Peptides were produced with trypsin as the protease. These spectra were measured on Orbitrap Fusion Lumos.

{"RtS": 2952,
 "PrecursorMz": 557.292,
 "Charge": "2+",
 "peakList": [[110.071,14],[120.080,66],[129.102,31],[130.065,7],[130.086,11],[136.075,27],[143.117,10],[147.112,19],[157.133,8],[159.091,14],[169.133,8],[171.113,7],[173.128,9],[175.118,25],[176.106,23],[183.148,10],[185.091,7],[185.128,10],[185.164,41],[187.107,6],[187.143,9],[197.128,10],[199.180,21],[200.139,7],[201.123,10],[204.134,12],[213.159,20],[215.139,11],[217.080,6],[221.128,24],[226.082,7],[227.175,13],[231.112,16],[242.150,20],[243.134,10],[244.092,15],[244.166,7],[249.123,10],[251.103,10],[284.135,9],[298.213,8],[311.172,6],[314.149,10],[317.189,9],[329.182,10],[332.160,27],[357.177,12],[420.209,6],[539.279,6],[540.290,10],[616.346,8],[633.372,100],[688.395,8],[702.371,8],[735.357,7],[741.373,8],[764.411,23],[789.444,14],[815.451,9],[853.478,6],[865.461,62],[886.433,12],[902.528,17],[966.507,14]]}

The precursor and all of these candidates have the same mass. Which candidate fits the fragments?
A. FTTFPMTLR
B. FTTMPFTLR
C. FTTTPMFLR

B: FTTMPFTLR.

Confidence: 0.99
Peak annotations:
ion	m/z
F immonium	120.080
y1	175.118
a2	221.128
b2-H2O	231.112
b2	249.123
y5²⁺	317.189
b3-H2O	332.160
y5-NH3	616.346
y5	633.372
y6	764.411
y7	865.461
y8	966.507